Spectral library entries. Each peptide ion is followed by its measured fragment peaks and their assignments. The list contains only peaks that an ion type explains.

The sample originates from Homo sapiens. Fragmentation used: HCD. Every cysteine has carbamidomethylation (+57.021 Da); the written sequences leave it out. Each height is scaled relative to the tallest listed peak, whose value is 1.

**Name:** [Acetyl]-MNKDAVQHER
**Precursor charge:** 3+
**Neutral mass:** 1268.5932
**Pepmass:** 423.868
Ion m/z & abundance & ion \\
110.071 & 0.259 & H immonium \\
146.063 & 0.607 & a1 \\
174.057 & 0.265 & b1 \\
175.118 & 0.463 & y1 \\
221.114 & 0.206 & y3 2+ \\
243.144 & 0.129 & internal NK \\
276.135 & 0.201 & y4-H2O 2+ \\
276.627 & 0.194 & y4-NH3 2+ \\
285.141 & 0.076 & y4 2+ \\
304.159 & 0.314 & y2 \\
334.676 & 0.088 & y5 2+ \\
358.170 & 0.103 & internal NKD \\
366.185 & 0.185 & y9 3+ \\
370.192 & 0.191 & y6 2+ \\
418.195 & 0.195 & prec-NH3 3+ \\
427.708 & 0.225 & y7 2+ \\
441.218 & 0.992 & y3 \\
491.754 & 0.306 & y8 2+ \\
513.210 & 0.103 & b4-H2O \\
514.198 & 0.089 & b4-NH3 \\
531.216 & 0.244 & b4 \\
540.260 & 0.396 & y9-NH3 2+ \\
548.774 & 0.591 & y9 2+ \\
551.265 & 0.156 & y4-H2O \\
552.248 & 0.360 & y4-NH3 \\
569.275 & 1.000 & y4 \\
585.229 & 0.107 & b5-NH3 \\
602.256 & 0.622 & b5 \\
668.344 & 0.240 & y5 \\
701.329 & 0.177 & b6 \\
739.378 & 0.422 & y6 \\
837.378 & 0.102 & y7-NH3 \\
854.407 & 0.584 & y7 \\
$$$$
Chance of being right: 99%

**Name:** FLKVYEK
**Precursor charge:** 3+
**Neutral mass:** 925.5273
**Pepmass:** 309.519
Ion m/z & abundance & ion \\
120.083 & 1.000 & F immonium \\
129.104 & 0.561 & y1-H2O \\
130.088 & 0.085 & y1-NH3 \\
136.078 & 0.311 & Y immonium \\
147.115 & 0.107 & y1 \\
233.167 & 0.024 & a2 \\
235.148 & 0.019 & internal VY-CO \\
242.188 & 0.018 & internal LK \\
258.148 & 0.100 & y2-H2O \\
263.142 & 0.059 & internal VY \\
265.120 & 0.013 & internal YE-CO \\
276.159 & 0.094 & y2 \\
293.117 & 0.020 & internal YE \\
439.223 & 0.122 & y3 \\
538.296 & 0.266 & y4 \\
666.388 & 0.106 & y5 \\
$$$$
Chance of being right: 99%

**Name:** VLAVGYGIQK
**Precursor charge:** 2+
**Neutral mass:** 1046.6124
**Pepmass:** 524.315
Ion m/z & abundance & ion \\
129.102 & 0.170 & y1-H2O \\
130.087 & 0.027 & y1-NH3 \\
136.076 & 0.124 & Y immonium \\
143.118 & 0.119 & internal AV-CO \\
147.113 & 0.096 & y1 \\
157.133 & 0.024 & internal LA-CO \\
171.112 & 0.032 & internal AV \\
185.129 & 0.034 & internal LA \\
185.165 & 1.000 & a2 \\
213.160 & 0.659 & b2 \\
242.148 & 0.023 & internal IQ \\
257.160 & 0.092 & y2-H2O \\
258.144 & 0.149 & y2-NH3 \\
275.171 & 0.141 & y2 \\
278.114 & 0.024 & internal GYG \\
284.197 & 0.311 & b3 \\
391.195 & 0.072 & internal AVGY \\
445.277 & 0.117 & y4 \\
608.340 & 0.089 & y5 \\
665.361 & 0.585 & y6 \\
764.434 & 0.206 & y7 \\
835.470 & 0.516 & y8 \\
948.542 & 0.034 & y9 \\
$$$$
Chance of being right: 99%

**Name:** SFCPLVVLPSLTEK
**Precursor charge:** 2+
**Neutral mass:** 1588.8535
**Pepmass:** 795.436
Ion m/z & abundance & ion \\
102.055 & 0.058 & E immonium \\
120.081 & 0.291 & F immonium \\
129.103 & 0.062 & y1-H2O \\
133.043 & 1.000 & C(cam) immonium \\
147.114 & 0.089 & y1 \\
183.149 & 0.161 & internal PL-CO \\
207.113 & 0.359 & a2 \\
211.145 & 0.239 & internal PL \\
213.161 & 0.067 & internal LV \\
215.141 & 0.056 & internal LT \\
235.109 & 0.302 & b2 \\
258.092 & 0.084 & internal CP \\
276.159 & 0.072 & y2 \\
310.213 & 0.179 & internal PLV \\
367.148 & 0.104 & a3 \\
371.174 & 0.276 & internal CPL \\
377.207 & 0.128 & y3 \\
395.140 & 0.368 & b3 \\
409.284 & 0.236 & internal PLVV \\
470.249 & 0.097 & internal CPLV \\
598.379 & 0.106 & y11 2+ \\
674.374 & 0.916 & y6 \\
678.390 & 0.235 & y12 2+ \\
787.458 & 0.440 & y7 \\
886.527 & 0.677 & y8 \\
985.599 & 0.455 & y9 \\
1013.548 & 0.041 & b9 \\
1098.689 & 0.174 & y10 \\
1195.729 & 0.973 & y11 \\
$$$$
Chance of being right: 99%